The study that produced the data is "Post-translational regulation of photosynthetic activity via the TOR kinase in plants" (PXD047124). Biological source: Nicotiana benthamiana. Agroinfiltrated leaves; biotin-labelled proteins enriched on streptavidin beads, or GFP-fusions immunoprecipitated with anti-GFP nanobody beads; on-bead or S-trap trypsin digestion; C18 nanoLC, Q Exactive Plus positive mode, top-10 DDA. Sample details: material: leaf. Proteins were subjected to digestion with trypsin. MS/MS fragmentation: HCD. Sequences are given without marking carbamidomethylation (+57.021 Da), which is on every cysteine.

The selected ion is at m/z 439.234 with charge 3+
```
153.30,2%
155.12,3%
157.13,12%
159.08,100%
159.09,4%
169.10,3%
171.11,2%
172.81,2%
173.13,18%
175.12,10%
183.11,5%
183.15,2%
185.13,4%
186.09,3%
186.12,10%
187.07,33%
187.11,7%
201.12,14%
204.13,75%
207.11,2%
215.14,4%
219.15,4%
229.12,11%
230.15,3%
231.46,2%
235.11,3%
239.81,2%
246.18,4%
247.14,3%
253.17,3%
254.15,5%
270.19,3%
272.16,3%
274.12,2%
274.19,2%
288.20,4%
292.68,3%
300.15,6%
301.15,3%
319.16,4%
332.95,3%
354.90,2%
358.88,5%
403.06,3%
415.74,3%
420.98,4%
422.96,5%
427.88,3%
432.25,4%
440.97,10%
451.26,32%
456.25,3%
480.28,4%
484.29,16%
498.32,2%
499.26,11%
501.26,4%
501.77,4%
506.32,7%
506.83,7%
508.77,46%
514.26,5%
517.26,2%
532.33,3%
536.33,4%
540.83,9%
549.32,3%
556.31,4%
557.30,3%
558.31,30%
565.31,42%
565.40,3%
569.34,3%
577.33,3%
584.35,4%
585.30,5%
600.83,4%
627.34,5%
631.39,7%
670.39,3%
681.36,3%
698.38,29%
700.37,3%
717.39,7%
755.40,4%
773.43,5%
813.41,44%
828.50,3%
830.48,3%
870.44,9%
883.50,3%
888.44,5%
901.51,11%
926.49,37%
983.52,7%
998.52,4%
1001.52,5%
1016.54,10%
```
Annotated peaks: 204.13: y2 +GK; 319.16: y3 +D; 432.25: y4 +L; 717.39: y6 +RE; 830.48: y7 +I; 415.74: y7^2+; 901.51: y8 +A; 451.26: y8^2+; 1016.54: y9 +D; 508.77: y9^2+; 565.31: y10^2+ +L; 600.83: y11^2+ +A; 187.07: b2 +DA; 300.15: b3 +L; 755.40: b7; 499.26: b9^2+ +EL; 585.30: b11^2+ +DG; 186.12: y2-18; 187.11: y2-17; 301.15: y3-18; 700.37: y6-17; 883.50: y8-18; 998.52: y9-18; 556.31: y10-18^2+; 159.08: a2; 272.16: a3; 157.13: internal-AL-28; 185.13: internal-AL; 201.12: internal-LD-28; 229.12: internal-LD; 270.19: internal-IR; 456.25: internal-DAIR; 514.26: internal-RELD
Top candidate: DALDAIRELDGK - 0.99
Modified residues: none; Chemical formula: C55H94N16O21; Calculated mass: 1314.6779 Da; Bond coverage: 11 of 11; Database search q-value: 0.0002; Neutral mass: 1314.680 Da